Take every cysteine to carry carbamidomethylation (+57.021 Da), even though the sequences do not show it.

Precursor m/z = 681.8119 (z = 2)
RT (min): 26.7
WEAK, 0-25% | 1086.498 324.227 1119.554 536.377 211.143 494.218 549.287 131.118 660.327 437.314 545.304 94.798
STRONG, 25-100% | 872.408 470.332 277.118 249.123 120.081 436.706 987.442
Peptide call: FEVDPN(deam)DQEIR, 95%
Molecular formula: C58H87N15O23
Precursor mass error: -0.5 ppm
Matched intensity: 73%
Bond coverage: 5 of 10
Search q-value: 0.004
Protein: Cystatin domain-containing protein (NEZAVI_LOCUS14760, A0A9P0HSA7)
Location: 25-35
Protein's organism: Nezara viridula
Precursor neutral mass: 1361.609 Da
Identified fragments: 872.408 is y7, 277.118 is b2, 249.123 is a2, 120.081 is immonium F, 436.706 is y7++, 987.442 is y8, 1086.498 is y9, 494.218 is y8++, 660.327 is y5, 545.304 is y4

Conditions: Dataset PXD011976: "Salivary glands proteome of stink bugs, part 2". This sample is of Nezara viridula origin. The sample: material: salivary glands; sex and stage: mature female; extract: soluble protein extract, trypsin digest. Proteolysis was carried out with trypsin. Analysis was carried out on Q Exactive Plus.